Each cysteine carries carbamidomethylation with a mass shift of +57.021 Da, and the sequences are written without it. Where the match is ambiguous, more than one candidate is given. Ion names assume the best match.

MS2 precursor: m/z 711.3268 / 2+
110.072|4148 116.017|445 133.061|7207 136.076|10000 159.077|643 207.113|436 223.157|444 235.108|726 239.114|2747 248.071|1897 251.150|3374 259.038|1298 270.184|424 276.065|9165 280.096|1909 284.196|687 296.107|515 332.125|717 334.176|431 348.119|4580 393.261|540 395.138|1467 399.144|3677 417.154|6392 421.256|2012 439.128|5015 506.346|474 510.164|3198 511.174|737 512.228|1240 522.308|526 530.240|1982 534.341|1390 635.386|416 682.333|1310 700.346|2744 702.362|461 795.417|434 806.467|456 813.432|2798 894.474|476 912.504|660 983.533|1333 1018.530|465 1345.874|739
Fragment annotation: 280.096 is y2, 417.154 is y3, 530.240 is y4, 700.346 is y6, 813.432 is y7, 912.504 is y8, 983.533 is y9, 276.065 is b2, 439.128 is b3, 510.164 is b4, 399.144 is y3-H2O, 512.228 is y4-H2O, 682.333 is y6-H2O, 795.417 is y7-H2O, 248.071 is a2, 207.113 is int. YA-CO, 223.157 is int. IH-CO, 235.108 is int. YA, 239.114 is int. HT, 251.150 is int. IH, 270.184 is int. VLG, 284.196 is int. AVL, 334.176 is int. YAV, 395.138 is int. CYA, 421.256 is int. GIIH, 110.072 is Imm-H, 136.076 is Imm-Y
Putative peptide: DCYAVLGIIHTC [good]
Mods: only the fixed ones
Precursor error: -6.2 ppm
Explained intensity: 76%
Protein match: GTP pyrophosphokinase (relA, O54408)
Location: 277-288
Organism: Bacillus subtilis
Measured neutral mass: 1420.639 Da
Termini: one end was not made by the enzyme

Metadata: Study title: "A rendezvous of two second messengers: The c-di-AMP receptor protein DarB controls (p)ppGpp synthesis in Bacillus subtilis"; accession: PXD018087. Sample organism: Bacillus subtilis subsp. subtilis str. 168. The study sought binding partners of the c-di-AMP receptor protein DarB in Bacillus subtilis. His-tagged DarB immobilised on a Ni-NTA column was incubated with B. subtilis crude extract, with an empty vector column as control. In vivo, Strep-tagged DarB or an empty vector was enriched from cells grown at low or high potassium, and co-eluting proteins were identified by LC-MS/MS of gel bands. Protein digestion was performed with trypsin. Note that fragmentation was by HCD.